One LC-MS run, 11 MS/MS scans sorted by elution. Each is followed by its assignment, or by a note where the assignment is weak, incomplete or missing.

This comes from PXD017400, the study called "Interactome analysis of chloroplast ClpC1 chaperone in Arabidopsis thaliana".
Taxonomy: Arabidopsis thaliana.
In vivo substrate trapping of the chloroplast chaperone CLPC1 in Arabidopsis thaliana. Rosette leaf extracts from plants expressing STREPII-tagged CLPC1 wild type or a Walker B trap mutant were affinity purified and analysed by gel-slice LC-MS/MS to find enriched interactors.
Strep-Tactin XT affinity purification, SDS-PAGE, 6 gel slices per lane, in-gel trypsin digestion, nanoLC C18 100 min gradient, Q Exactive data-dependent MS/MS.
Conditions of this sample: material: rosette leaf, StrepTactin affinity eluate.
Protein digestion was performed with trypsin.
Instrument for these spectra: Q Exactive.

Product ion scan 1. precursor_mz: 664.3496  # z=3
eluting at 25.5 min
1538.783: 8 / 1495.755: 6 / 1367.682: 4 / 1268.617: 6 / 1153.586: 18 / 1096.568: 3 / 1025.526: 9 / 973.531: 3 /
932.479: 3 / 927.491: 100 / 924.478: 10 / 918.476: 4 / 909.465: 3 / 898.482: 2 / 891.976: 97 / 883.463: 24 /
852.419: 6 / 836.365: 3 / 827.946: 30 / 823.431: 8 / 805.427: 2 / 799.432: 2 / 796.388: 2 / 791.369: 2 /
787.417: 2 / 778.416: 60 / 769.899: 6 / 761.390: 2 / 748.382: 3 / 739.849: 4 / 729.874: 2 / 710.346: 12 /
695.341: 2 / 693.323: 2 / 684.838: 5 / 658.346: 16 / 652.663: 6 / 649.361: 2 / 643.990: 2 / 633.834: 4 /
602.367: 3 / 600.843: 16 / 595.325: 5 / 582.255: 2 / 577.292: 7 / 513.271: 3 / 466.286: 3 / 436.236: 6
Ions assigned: b_4 436.236 | y_9++ 600.843 | y_4 602.367 | prec-H2O+++ 658.346 | b_12++ 695.341 | y_11++ 729.874 | y_12-NH3++ 769.899 | y_12++ 778.416 | b_7 791.369 | y_13++ 827.946 | b_14++ 852.419 | y_14-NH3++ 883.463 | y_14++ 891.976 | y_15-H2O++ 918.476 | y_15++ 927.491 | y_7 973.531 | y_12-NH3 1538.783
Candidates, best first:
  HAQVPEEARELEK(cam)ELR (0.55)
  HAQVPEEARELEKE(cam)LR (0.20)
Observed mass: 1990.027 Da

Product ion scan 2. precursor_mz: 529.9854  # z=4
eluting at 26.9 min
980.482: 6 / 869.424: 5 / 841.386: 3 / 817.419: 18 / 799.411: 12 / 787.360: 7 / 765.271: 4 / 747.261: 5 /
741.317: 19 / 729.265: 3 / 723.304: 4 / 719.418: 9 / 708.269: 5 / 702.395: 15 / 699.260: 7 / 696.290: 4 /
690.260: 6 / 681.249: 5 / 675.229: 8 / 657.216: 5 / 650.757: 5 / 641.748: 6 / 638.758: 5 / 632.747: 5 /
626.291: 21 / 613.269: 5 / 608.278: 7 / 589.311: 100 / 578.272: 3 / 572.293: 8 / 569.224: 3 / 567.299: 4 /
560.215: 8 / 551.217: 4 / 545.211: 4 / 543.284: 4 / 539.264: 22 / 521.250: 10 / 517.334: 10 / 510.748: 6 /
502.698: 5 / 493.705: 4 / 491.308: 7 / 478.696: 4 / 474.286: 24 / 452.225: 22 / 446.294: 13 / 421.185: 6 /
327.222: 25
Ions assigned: y_3 452.225 | b_4 474.286 | y_4-H2O 521.250 | y_4 539.264 | y_9-H2O++ 560.215 | y_9++ 569.224 | b_5 589.311 | y_5-H2O 608.278 | y_5 626.291 | y_10-H2O++ 641.748 | y_10++ 650.757 | y_11-H2O++ 699.260 | b_6 702.395 | y_11++ 708.269 | y_6-H2O 723.304 | y_6 741.317 | b_7-H2O 799.411 | b_7 817.419 | b_8 980.482
Candidates, best first:
  RIGFDLDYDEKDSSYNR and an aluminium ion in place of three protons (+23.958 Da), position not fixed by the fragments (0.90)
Observed mass: 2115.912 Da

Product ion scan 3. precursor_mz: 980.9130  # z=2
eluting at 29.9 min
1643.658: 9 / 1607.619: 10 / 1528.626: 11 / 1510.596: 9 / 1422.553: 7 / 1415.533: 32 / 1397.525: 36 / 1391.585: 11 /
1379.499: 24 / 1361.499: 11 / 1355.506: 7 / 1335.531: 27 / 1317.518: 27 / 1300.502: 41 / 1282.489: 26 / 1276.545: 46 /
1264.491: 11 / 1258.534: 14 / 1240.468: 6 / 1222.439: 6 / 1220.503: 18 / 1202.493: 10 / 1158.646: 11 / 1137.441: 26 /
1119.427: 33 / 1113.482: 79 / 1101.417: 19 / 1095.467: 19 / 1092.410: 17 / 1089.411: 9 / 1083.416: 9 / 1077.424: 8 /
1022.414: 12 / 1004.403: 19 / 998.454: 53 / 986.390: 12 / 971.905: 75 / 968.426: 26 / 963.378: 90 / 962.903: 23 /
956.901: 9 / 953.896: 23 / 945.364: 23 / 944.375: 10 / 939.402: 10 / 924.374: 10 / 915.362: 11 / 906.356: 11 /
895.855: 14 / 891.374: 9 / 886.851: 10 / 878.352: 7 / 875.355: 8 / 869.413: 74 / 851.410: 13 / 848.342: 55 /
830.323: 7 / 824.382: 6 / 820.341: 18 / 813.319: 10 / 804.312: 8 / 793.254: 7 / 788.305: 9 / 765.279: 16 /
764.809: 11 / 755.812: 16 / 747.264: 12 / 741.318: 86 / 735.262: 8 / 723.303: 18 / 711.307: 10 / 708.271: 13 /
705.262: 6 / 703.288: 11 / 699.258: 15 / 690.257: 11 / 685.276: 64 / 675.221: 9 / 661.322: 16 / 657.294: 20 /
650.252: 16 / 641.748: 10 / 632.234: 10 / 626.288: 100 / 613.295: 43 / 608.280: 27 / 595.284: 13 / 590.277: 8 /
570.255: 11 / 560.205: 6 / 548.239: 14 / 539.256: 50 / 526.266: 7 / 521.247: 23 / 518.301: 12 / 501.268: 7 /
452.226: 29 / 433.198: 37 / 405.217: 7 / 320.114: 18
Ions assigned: y_3 452.226 | y_4-H2O 521.247 | y_4 539.256 | y_9-H2O++ 548.239 | y_5-H2O 608.280 | y_5 626.288 | b_6 685.276 | y_11-H2O++ 699.258 | y_11++ 708.271 | y_6-H2O 723.303 | y_6 741.318 | y_12-H2O++ 755.812 | y_12++ 764.809 | y_13-H2O++ 813.319 | a_7 820.341 | b_7-H2O 830.323 | b_7 848.342 | y_7-H2O 851.410 | y_7 869.413 | y_14-H2O++ 886.851 | y_14++ 895.855 | y_15-H2O++ 915.362 | y_15++ 924.374 | b_8-H2O 945.364 | b_8 963.378 | prec-H2O++ 971.905 | y_8 998.454 | b_9 1092.410 | y_9-H2O 1095.467 | y_9 1113.482 | b_10-H2O 1202.493 | b_10 1220.503 | y_10-H2O 1258.534 | y_10 1276.545 | b_11-H2O 1317.518 | b_11 1335.531 | y_11-H2O 1397.525 | y_11 1415.533 | b_12 1422.553 | y_12-H2O 1510.596 | y_12 1528.626 | y_13 1643.658
Candidates, best first:
  IGFDLDYDEKDSSYNR plus an aluminium ion in place of three protons (+23.958 Da), site not determined (0.90)
Observed mass: 1959.811 Da

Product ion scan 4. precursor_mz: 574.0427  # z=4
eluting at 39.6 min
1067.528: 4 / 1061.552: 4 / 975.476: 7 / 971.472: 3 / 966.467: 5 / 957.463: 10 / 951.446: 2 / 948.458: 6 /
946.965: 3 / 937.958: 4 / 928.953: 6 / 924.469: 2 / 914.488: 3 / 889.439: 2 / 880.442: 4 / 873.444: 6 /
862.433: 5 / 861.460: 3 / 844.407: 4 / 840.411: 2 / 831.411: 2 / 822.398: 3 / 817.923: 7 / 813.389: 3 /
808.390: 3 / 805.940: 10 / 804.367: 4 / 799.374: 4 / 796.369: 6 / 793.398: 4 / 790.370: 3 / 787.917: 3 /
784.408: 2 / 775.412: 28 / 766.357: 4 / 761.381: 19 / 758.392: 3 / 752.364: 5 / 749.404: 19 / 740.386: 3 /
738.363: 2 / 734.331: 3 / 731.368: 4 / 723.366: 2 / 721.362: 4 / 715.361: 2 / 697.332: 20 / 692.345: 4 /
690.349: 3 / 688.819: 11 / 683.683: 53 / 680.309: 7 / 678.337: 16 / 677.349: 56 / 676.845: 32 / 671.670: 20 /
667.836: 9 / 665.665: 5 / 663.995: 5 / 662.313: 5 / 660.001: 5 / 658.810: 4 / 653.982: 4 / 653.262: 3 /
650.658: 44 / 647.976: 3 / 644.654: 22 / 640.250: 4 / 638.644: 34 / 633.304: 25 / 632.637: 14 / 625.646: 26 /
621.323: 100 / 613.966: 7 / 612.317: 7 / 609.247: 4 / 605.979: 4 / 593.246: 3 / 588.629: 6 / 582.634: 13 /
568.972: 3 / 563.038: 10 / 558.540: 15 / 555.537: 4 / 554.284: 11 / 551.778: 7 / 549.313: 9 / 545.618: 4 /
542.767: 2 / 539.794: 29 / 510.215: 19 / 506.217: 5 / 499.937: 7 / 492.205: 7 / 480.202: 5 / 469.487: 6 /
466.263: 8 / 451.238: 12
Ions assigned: -
Candidates, best first: no peptide assigned
Observed mass: 2292.142 Da

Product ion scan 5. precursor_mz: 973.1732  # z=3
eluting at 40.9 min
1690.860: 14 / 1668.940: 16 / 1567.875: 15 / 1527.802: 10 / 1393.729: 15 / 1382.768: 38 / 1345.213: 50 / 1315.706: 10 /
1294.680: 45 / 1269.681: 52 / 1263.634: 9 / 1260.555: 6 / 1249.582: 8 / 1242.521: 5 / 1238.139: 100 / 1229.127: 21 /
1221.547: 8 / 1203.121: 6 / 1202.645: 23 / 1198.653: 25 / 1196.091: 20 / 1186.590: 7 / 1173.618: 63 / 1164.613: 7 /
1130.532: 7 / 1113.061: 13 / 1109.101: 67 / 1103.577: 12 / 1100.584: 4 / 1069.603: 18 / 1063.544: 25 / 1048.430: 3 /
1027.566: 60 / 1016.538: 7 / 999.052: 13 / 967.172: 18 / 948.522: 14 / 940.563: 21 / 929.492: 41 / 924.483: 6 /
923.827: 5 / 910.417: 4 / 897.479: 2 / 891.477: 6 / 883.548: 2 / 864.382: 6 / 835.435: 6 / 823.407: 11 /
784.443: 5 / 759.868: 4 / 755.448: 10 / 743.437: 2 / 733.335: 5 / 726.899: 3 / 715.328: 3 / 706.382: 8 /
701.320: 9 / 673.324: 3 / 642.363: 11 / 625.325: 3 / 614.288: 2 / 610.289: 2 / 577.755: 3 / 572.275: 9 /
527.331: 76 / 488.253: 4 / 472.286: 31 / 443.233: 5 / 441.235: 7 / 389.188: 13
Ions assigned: internal-PTLE 441.235 | b_4 443.233 | y_5 527.331 | b_5 572.275 | y_6-NH3 625.325 | y_6 642.363 | a_6 673.324 | b_6 701.320 | y_7 755.448 | b_13-NH3++ 759.868 | y_14++ 784.443 | b_7 864.382 | y_8 883.548 | y_25+++ 929.492 | y_9 940.563 | y_17++ 948.522 | prec-H2O+++ 967.172 | y_18++ 999.052 | y_19++ 1027.566 | y_10 1069.603 | y_20-NH3++ 1100.584 | y_20++ 1109.101 | y_21-H2O++ 1164.613 | y_21++ 1173.618 | b_21++ 1196.091 | y_11 1198.653 | y_22-H2O++ 1229.127 | y_22++ 1238.139 | b_11 1249.582 | y_12 1269.681 | y_23++ 1294.680 | y_24++ 1345.213 | y_13 1382.768 | y_25++ 1393.729 | y_14 1567.875 | y_15 1668.940
Candidates, best first:
  MPTLEEYGTNLTK(cam)LAEEGKLDPVVGR (0.90)
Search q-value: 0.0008; Observed mass: 2916.498 Da

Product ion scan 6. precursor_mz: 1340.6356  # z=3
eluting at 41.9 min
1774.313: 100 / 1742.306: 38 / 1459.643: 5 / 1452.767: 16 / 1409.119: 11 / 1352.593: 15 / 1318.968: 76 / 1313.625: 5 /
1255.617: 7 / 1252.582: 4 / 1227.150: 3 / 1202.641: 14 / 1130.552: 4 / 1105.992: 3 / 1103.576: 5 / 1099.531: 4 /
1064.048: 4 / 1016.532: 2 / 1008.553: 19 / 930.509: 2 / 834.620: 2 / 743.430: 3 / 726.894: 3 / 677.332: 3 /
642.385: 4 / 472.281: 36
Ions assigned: y_4 472.281 | y_6 642.385 | b_6 677.332 | y_13++ 726.894 | y_7 743.430 | y_9 1016.532 | y_10 1103.576 | b_21++ 1105.992 | y_11 1202.641 | y_23++ 1255.617 | prec-CH4SO+++ 1318.968 | b_25++ 1352.593 | b_26++ 1409.119 | y_13 1452.767 | b_33++ 1774.313
Candidates, best first:
  GKEM(ox)SKAESETGEEGPMVTESDIQHIVSSWTGIPVEK isolated at M+1 (0.85)
  GKEMSKAESETGEEGPM(ox)VTESDIQHIVSSWTGIPVEK isolated at M+1 (0.05)
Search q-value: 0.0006; Species: Arabidopsis thaliana; Observed mass: 4018.885 Da (M+1 peak)

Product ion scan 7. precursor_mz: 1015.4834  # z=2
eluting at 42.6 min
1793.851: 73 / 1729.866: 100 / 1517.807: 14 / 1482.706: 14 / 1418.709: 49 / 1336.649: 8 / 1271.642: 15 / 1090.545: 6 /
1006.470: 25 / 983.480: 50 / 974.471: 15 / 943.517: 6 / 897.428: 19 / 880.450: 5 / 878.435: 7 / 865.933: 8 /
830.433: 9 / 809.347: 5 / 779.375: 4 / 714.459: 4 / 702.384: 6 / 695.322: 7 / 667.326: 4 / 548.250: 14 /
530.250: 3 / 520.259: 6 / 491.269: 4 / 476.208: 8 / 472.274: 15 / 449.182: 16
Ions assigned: b_4 449.182 | y_4 476.208 | b_5 548.250 | b_6 695.322 | y_6 702.384 | b_7 809.347 | y_7 830.433 | y_15++ 897.428 | y_8 943.517 | prec-CH4SO++ 983.480 | prec-H2O++ 1006.470 | y_9 1090.545 | y_11-CH4SO 1271.642 | y_12-CH4SO 1418.709 | y_12 1482.706 | y_15 1793.851
Candidates, best first:
  (fo)-AHPDVFNMM(ox)LQILEDGR (0.80)
  (fo)-AHPDVFNM(ox)MLQILEDGR (0.10)
Observed mass: 2028.952 Da

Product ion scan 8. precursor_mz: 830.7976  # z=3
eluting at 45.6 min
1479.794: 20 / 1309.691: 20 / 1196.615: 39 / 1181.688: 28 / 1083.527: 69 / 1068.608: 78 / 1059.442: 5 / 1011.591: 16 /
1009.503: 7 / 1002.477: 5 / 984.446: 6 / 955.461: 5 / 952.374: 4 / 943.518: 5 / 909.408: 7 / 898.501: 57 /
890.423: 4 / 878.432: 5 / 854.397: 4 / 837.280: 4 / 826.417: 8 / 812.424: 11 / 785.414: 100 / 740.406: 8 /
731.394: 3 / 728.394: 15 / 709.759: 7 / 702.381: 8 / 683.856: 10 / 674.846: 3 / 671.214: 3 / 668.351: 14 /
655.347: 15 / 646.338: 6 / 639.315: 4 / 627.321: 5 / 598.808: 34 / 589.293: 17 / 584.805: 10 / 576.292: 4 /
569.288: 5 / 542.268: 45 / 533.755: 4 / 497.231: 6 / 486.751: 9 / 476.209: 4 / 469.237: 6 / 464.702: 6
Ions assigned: b_9-H2O++ 469.237 | b_10-NH3++ 533.755 | b_10++ 542.268 | b_5 569.288 | b_11++ 598.808 | b_12-H2O++ 646.338 | b_12++ 655.347 | b_6 668.351 | y_8 728.394 | b_14-H2O++ 731.394 | b_14++ 740.406 | y_9 785.414 | b_8 826.417 | y_10 898.501 | b_9 955.461 | y_11 1011.591 | y_12 1068.608 | b_10 1083.527 | y_13 1181.688 | b_11 1196.615 | b_12 1309.691 | b_14 1479.794
Candidates, best first:
  LGHNFVGTEQILLGLIGE(-h2o)GTGIAAK (0.50)
  LGHNFVGTEQILLGLIGEGT(-h2o)GIAAK (0.35)
Observed mass: 2489.371 Da

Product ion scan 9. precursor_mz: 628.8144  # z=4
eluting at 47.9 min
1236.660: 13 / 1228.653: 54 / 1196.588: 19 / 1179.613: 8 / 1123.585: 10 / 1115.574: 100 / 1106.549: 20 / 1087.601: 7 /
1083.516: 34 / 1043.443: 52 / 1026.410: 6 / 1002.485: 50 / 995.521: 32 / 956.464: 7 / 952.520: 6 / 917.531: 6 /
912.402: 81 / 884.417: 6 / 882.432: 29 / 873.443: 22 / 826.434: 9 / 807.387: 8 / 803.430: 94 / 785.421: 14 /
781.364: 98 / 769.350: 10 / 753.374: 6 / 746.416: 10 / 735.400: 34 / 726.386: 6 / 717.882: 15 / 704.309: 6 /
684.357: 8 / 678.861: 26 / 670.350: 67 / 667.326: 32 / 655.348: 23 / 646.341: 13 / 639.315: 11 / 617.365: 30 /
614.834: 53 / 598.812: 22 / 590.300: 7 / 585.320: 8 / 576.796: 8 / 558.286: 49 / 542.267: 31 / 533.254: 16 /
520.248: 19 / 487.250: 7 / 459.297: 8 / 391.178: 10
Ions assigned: b_7++ 391.178 | b_5 520.248 | y_10++ 558.286 | y_11++ 614.834 | b_6 667.326 | y_12-NH3++ 670.350 | y_12++ 678.861 | internal-PDVFNM 704.309 | y_13-H2O++ 726.386 | y_13++ 735.400 | b_7 781.364 | y_8 873.443 | b_8 912.402 | y_9 1002.485 | b_9-NH3 1026.410 | b_9 1043.443 | y_10 1115.574 | y_11 1228.653
Candidates, best first:
  AHPDVFNMMLQILED(-h2o)GRLTDSK (0.15)
  AHPDVFNMMLQILEDGRLTD(-h2o)SK (0.15)
  AHPDVFNMMLQILEDGRLT(-h2o)DSK (0.05)
Observed mass: 2511.228 Da

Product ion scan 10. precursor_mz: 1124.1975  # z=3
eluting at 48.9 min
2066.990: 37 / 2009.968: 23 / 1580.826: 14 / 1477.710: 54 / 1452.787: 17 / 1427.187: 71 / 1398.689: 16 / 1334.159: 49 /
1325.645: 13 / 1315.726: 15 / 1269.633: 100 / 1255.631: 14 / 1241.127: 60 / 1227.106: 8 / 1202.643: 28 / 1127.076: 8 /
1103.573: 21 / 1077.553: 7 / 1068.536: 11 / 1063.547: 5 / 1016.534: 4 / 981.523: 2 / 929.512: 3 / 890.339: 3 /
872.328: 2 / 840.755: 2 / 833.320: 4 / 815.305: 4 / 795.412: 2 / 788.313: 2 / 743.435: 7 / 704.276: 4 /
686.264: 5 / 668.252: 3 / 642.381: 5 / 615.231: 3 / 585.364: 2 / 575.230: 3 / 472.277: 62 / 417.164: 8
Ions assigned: b_4 417.164 | y_4 472.277 | b_6 575.230 | y_5 585.364 | y_6 642.381 | b_7-H2O 686.264 | b_7 704.276 | y_7 743.435 | b_8-H2O 815.305 | b_8 833.320 | b_9-H2O 872.328 | b_9 890.339 | y_8 929.512 | y_9 1016.534 | y_19-H2O++ 1068.536 | y_19++ 1077.553 | y_10 1103.573 | y_20++ 1127.076 | y_11 1202.643 | y_22++ 1241.127 | y_23++ 1269.633 | y_12 1315.726 | y_24-NH3++ 1325.645 | y_24++ 1334.159 | y_25++ 1398.689 | y_26++ 1427.187 | y_13 1452.787 | y_27++ 1477.710 | y_14 1580.826
Candidates, best first:
  AESETGEEGPMVTES(fo)DIQHIVSSWTGIPVEK (0.45)
  AESETGEEGPMVT(fo)ESDIQHIVSSWTGIPVEK (0.40)
Species: Arabidopsis thaliana; Observed mass: 3369.571 Da

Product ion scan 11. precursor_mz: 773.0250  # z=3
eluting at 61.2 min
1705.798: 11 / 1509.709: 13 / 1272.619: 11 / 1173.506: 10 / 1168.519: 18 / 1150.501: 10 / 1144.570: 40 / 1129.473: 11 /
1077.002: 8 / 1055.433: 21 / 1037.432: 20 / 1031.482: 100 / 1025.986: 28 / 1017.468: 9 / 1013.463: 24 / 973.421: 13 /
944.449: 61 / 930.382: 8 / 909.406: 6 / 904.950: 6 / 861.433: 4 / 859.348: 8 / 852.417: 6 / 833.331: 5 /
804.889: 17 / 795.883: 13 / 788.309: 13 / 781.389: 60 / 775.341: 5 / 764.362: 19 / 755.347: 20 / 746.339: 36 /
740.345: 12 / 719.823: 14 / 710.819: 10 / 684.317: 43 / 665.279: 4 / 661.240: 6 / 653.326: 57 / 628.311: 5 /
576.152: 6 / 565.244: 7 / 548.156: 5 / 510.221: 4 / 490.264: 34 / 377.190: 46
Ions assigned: -
Candidates, best first: unidentified
Observed mass: 2316.053 Da